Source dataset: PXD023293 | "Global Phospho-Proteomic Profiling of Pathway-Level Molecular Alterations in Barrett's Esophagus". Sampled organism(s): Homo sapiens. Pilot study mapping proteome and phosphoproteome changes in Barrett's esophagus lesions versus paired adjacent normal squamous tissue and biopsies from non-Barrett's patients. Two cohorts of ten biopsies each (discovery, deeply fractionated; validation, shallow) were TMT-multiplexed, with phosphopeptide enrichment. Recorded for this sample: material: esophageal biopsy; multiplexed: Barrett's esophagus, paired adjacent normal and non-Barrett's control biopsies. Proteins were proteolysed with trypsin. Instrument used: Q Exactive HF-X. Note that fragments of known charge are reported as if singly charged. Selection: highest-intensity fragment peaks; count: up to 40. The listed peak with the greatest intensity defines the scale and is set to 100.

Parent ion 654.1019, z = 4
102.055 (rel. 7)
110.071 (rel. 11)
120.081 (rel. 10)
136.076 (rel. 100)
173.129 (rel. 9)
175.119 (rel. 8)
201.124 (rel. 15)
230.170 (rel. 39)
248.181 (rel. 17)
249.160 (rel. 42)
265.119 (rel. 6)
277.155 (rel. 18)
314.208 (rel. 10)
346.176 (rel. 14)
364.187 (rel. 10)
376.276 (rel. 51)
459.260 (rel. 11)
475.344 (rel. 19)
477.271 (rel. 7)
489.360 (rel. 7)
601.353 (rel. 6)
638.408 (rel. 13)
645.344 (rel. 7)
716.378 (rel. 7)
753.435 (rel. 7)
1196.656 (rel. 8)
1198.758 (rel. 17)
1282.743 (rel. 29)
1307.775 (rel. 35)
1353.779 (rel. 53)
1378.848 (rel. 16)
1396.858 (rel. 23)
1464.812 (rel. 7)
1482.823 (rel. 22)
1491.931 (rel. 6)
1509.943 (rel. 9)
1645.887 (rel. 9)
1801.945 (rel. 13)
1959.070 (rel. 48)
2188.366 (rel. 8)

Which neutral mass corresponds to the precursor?
2612.378 Da, calculated as (m/z − 1.00728) × 4.

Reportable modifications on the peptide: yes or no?
Yes, record a TMT 6/10/11-plex tag on K13 and a TMT 6/10/11-plex tag on K18.

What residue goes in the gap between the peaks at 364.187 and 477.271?
The residue mass of leucine or isoleucine (L/I) is 113.084, which matches the gap of 113.084.

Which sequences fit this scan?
{"YISLIYTNYEAGK[+229.1629]DDYVK[+229.1629]": "high"}

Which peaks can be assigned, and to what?
immonium Y (136.076); y8 (1353.779); y1 (376.276); a2 (249.160); tag ion (230.170); y7 (1282.743); y9 (1482.823); y2 (475.344); b2 (277.155); internal IS (201.124); b3-H2O (346.176); y3 (638.408); b4-H2O (459.260); internal ISL (314.208); b3 (364.187); internal IS-CO (173.129); y10 (1645.887); immonium E (102.055); y9-H2O (1464.812); internal GK[+229.1629]DD (645.344); y4 (753.435); b4 (477.271); internal AGK[+229.1629]D (601.353); internal YT (265.119)